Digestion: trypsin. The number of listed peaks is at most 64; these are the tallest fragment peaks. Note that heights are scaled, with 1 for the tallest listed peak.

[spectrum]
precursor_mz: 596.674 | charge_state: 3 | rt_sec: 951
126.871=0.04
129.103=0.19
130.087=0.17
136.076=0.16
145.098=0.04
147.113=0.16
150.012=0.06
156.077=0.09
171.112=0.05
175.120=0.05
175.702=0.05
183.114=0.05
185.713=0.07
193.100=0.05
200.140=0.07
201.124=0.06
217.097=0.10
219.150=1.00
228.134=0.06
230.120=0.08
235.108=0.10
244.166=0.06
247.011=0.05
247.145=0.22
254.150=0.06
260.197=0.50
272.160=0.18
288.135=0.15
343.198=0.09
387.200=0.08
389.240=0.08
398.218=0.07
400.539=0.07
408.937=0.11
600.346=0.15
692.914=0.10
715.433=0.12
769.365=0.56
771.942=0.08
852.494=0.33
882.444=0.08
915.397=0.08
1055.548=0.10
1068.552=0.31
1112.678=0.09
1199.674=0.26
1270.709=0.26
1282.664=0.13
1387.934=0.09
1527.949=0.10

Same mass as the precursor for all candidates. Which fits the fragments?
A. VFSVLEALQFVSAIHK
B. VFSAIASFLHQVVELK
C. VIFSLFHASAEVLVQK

B: VFSAIASFLHQVVELK.

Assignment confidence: 99%
Labelled peaks: y1-18 (129.103), y1-17 (130.087), y1 (147.113), int(QV-28) (200.140), int(FS-18) (217.097), a2 (219.150), int(QV) (228.134), int(FS) (235.108), b2 (247.145), int(SAI-18) (254.150), y2 (260.197), int(SAI) (272.160), int(SAIA) (343.198), b4-18 (387.200), y3 (389.240), int(FLH) (398.218), y10(2+) (600.346), y6 (715.433), y7 (852.494), y10 (1199.674), y11 (1270.709)